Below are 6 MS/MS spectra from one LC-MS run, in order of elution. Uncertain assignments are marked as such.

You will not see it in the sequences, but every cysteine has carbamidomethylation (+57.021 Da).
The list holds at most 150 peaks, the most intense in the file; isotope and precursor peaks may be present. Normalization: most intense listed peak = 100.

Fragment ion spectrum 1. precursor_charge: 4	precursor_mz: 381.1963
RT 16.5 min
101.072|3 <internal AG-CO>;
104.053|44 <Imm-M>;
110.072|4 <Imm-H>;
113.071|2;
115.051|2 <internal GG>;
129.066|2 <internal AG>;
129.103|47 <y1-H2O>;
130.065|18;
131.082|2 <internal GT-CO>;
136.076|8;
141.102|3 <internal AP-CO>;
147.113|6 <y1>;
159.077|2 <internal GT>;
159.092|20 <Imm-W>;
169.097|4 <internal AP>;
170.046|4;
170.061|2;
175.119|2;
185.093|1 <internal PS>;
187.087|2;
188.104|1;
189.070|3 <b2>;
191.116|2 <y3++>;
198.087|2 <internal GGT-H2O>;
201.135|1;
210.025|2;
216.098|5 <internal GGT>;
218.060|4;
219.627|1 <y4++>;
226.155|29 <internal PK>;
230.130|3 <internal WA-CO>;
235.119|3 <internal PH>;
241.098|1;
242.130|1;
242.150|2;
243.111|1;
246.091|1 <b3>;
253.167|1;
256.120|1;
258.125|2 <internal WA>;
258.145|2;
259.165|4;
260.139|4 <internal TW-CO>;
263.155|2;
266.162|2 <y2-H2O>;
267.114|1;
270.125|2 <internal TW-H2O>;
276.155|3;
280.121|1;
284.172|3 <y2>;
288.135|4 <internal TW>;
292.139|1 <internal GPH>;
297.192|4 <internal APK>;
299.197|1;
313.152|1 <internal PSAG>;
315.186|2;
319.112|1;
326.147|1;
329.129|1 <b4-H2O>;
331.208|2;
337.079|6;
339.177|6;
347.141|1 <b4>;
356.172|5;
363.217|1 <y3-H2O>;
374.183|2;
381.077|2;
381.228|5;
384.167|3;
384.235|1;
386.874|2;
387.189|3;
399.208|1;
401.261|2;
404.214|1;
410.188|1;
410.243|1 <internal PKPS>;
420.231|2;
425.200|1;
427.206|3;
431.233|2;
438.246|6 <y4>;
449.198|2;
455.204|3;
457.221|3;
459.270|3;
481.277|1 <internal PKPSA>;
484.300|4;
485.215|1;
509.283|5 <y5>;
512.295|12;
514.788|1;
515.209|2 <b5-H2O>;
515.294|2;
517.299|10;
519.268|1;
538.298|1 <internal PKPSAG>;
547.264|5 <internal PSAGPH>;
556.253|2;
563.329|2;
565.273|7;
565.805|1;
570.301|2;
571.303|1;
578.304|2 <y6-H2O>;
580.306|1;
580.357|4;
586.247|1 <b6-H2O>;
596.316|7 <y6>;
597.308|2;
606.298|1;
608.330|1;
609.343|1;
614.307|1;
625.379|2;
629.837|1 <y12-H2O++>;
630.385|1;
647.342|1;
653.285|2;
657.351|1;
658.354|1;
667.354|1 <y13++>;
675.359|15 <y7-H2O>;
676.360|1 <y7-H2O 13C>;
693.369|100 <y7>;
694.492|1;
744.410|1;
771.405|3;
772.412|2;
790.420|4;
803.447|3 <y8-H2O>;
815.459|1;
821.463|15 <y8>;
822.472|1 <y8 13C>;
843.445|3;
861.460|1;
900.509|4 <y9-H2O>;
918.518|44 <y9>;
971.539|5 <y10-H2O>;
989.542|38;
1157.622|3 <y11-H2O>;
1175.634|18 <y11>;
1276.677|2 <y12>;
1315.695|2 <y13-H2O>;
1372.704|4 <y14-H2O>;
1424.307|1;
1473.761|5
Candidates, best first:
  MGGTWAPKPSAGPHK [confident, 99%]
Molecular formula: C68H104N20O18S
Error: +0.2 ppm
Cleavages seen: 12 of 14
Species: Acanthamoeba castellanii

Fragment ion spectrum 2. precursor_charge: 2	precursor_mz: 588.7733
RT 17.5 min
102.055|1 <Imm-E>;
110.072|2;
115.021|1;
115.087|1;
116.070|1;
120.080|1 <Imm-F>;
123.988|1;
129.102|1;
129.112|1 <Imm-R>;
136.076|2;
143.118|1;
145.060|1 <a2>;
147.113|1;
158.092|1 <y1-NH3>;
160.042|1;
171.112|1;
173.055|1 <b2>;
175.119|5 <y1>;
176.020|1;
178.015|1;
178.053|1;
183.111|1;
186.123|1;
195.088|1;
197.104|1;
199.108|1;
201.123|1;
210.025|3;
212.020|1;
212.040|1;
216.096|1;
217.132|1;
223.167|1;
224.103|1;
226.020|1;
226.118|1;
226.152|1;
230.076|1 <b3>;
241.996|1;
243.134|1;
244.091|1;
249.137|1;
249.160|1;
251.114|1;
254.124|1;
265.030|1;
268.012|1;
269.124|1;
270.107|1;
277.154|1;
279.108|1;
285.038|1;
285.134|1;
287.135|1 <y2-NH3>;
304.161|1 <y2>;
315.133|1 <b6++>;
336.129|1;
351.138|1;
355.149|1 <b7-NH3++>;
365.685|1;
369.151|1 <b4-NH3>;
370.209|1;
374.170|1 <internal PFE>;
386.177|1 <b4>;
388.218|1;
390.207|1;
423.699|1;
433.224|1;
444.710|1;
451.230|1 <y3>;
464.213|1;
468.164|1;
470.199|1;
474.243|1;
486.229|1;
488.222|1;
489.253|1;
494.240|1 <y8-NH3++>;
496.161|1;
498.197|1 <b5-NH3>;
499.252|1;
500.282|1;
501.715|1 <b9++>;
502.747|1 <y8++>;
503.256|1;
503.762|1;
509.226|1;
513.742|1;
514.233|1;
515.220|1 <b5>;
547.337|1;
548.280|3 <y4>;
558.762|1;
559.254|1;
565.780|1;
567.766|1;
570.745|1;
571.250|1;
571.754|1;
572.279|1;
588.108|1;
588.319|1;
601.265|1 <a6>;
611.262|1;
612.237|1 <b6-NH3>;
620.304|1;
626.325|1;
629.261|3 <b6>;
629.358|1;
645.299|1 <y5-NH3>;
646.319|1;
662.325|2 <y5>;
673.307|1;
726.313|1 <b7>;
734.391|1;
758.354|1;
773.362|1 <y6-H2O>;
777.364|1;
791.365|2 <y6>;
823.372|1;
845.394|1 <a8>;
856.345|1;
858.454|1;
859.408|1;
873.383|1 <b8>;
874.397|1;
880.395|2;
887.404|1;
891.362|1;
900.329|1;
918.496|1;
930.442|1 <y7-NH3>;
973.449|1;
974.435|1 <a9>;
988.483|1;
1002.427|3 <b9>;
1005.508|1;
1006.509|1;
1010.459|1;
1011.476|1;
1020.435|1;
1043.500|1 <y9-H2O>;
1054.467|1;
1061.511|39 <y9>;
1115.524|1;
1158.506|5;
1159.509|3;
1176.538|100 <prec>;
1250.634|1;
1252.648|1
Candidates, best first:
  DGGRENPFER [confident, 99%]
Molecular formula: C48H73N17O18
Error: +0.1 ppm
Cleavages seen: 9 of 9
Species: Acanthamoeba castellanii

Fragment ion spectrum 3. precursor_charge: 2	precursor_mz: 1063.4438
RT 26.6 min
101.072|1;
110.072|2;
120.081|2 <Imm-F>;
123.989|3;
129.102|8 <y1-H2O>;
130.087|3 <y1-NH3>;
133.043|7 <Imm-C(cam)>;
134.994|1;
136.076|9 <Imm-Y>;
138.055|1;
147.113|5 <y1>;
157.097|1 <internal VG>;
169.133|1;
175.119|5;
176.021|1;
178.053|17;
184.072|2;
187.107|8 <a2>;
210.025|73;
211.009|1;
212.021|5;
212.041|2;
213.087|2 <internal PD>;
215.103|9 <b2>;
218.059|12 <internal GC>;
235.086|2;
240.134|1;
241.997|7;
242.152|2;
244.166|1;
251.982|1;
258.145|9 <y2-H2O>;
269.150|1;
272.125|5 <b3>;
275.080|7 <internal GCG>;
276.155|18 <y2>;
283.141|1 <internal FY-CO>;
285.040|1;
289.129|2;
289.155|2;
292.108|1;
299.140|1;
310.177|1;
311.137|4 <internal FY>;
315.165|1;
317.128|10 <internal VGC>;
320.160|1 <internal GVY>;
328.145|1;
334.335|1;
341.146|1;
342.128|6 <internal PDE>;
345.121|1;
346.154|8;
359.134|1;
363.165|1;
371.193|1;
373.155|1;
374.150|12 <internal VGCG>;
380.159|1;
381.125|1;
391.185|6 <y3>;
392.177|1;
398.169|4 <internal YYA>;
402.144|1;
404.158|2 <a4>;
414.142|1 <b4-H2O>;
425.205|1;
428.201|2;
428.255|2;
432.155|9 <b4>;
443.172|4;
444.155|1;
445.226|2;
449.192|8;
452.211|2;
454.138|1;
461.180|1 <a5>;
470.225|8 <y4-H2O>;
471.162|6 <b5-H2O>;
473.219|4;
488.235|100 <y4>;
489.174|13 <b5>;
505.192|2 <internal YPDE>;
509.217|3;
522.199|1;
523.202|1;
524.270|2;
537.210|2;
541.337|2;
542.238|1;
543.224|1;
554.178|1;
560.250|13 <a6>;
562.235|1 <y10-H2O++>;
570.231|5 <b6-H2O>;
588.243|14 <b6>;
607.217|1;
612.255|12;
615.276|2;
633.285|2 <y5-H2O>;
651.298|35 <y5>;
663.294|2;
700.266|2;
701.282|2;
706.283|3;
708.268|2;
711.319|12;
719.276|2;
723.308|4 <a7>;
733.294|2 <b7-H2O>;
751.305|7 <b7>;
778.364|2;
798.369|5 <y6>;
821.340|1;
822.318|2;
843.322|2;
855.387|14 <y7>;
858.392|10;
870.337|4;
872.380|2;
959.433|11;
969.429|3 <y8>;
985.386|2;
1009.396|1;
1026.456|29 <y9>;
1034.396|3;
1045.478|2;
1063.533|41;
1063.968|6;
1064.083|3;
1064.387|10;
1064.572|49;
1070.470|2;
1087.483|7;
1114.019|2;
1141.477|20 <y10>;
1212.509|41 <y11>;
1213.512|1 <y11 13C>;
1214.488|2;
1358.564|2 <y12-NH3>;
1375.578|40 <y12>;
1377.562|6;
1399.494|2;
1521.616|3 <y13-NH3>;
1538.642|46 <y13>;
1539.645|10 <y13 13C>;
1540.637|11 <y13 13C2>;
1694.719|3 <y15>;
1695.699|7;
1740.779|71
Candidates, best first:
  DVGCGVYYADGNGFYPDEK [confident, 99%]
Molecular formula: C94H128N22O33S
Error: -0.2 ppm
Cleavages seen: 17 of 18

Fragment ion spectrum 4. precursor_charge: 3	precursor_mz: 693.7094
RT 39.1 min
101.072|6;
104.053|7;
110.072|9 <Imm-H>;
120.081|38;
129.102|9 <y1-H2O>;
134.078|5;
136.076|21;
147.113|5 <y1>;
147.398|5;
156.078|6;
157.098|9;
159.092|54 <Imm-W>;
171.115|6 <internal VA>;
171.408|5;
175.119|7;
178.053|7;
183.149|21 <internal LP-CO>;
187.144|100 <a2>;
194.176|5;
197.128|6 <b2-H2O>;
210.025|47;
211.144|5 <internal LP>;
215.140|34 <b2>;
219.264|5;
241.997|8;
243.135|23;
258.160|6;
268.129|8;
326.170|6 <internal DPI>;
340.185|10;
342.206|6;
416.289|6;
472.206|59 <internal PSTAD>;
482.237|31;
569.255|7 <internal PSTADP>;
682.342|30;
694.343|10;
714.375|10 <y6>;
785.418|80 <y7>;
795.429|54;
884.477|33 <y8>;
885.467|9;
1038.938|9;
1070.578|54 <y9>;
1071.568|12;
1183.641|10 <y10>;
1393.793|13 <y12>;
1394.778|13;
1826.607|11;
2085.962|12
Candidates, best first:
  TLPSTADPIIWVADITHTK [probable, 90%]
Molecular formula: C95H151N23O29
Error: +0.8 ppm
Cleavages seen: 8 of 18
Species: Acanthamoeba castellanii

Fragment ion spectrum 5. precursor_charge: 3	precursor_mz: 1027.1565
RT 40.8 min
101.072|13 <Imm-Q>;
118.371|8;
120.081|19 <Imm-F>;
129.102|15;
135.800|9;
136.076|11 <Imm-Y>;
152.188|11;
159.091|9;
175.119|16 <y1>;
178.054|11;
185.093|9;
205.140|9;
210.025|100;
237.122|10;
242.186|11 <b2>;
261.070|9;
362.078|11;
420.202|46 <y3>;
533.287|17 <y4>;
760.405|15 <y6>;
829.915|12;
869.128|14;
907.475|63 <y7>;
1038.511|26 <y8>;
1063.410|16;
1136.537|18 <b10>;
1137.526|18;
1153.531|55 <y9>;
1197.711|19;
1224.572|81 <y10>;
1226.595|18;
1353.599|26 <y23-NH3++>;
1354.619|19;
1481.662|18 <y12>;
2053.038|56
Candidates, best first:
  LKDAQNTYAMLTTFQEADMFNLINMR [probable, 90%]
Molecular formula: C134H211N35O42S3
Error: -4.4 ppm
Cleavages seen: 11 of 25
Species: Acanthamoeba castellanii

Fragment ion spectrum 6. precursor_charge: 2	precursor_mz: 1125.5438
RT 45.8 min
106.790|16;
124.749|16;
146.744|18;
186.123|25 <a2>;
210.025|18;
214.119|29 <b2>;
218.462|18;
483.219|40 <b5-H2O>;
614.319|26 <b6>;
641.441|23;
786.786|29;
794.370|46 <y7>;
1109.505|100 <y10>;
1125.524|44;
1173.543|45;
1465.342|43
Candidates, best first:
  NVASEIADELVESVCTSLEGK [possible, 60%]

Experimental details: Sample from Acanthamoeba castellanii str. Neff. Proteomic identification of cyst wall proteins of Acanthamoeba castellanii from purified mature cyst walls. Biological replicates were digested in solution or in gel with trypsin or chymotrypsin and analysed by LC-MS/MS to identify lectin families. Experimental condition: strain: Neff; material: purified mature cyst walls. The enzyme used for digestion was trypsin.